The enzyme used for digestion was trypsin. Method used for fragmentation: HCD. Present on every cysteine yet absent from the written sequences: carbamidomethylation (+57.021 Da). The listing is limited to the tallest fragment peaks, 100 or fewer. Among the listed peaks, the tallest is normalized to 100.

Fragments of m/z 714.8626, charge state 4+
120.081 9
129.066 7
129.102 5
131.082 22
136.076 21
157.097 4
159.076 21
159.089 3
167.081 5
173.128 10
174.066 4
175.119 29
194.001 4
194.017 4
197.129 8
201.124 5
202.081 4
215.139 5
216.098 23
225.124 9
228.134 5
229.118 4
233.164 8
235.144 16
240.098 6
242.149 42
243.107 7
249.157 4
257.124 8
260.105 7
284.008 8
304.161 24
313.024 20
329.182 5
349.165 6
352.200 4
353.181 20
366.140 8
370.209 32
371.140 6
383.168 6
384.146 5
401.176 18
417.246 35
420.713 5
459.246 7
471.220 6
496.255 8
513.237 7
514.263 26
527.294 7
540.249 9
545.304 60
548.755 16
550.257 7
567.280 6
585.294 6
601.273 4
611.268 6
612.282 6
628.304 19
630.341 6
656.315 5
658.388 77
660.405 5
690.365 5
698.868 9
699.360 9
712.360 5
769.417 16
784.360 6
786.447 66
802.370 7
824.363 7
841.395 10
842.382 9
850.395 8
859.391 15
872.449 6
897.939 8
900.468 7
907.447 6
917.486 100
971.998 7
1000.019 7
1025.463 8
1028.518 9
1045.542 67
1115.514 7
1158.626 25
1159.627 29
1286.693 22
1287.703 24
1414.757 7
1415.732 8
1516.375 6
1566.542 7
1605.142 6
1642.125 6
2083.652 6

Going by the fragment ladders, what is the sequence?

The precursor sits at m/z 714.8626 with charge 4+, so the neutral mass is 2855.421 Da.

y series read C-terminus first; origin at water plus a proton (19.018):
y1 175.119: +156.101 = R
y2 304.161: +129.042 = E
y3 417.246: +113.085 = L/I
y4 545.304: +128.058 = Q
y5 658.388: +113.084 = L/I
y6 786.447: +128.059 = Q
y7 917.486: +131.039 = M
y8 1045.542: +128.056 = Q
y9 1158.626: +113.084 = L/I
y10 1286.693: +128.067 = Q
y11 1414.757: +128.064 = Q
Final y -> MH+: 1441.67 = residues not identified by this step

b ions in order from the N-terminus, measured from a proton (1.007):
b2 159.076: +158.069 = a gap that may be A + S, or G + T (this step gives no order)
b3 216.098: +57.022 = G
b5 401.176: +185.078 = a gap that may be A + N, or G + Q (this step gives no order)
b6 514.263: +113.087 = L/I
b7 628.304: +114.041 = N
b9 802.370: +174.066 = a mass that would fit S + S
b10 859.391: +57.021 = G

Given the precursor mass, the b ion at 859.391 and the y ion at 1414.757 break bonds that are 583.29 apart: residues not identified by this step

Partial sequence: <158.069>G<185.078>LN<174.066>G<583.29>QQLQMQLQLER. L stands for leucine or isoleucine, which have the same mass.

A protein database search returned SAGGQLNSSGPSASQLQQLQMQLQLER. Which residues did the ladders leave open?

158.069 = SA (calculated 158.069)
185.078 = GQ (calculated 185.080)
174.066 = SS (calculated 174.064)
583.29 = PSASQL (calculated 583.297)
Its calculated mass is 2855.420 Da, and the precursor gives 2855.421.

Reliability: 99%
Peak labels: y1 at 175.119; y2 at 304.161; y3 at 417.246; y4 at 545.304; y5 at 658.388; y6 at 786.447; y7 at 917.486; y7++ at 459.246; y8 at 1045.542; y9 at 1158.626; y10 at 1286.693; y11 at 1414.757; b2 at 159.076; b3 at 216.098; b5 at 401.176; b6 at 514.263; b7 at 628.304; b9 at 802.370; b10 at 859.391; y4-H2O at 527.294; y6-NH3 at 769.417; y7-NH3 at 900.468; y8-NH3 at 1028.518; y11-H2O++ at 698.868; y11-NH3++ at 699.360; b5-H2O at 383.168; b6-H2O at 496.255; b9-H2O at 784.360; b12-H2O at 1025.463; a2 at 131.082; internal-AG at 129.066; internal-NS at 202.081; internal-LN at 228.134; internal-QL at 242.149; internal-GGQ at 243.107; internal-QQ at 257.124; internal-QM at 260.105; internal-SQL at 329.182; internal-QLQ at 370.209; internal-PSASQ at 471.220; y9 iso1 at 1159.627; y10 iso1 at 1287.703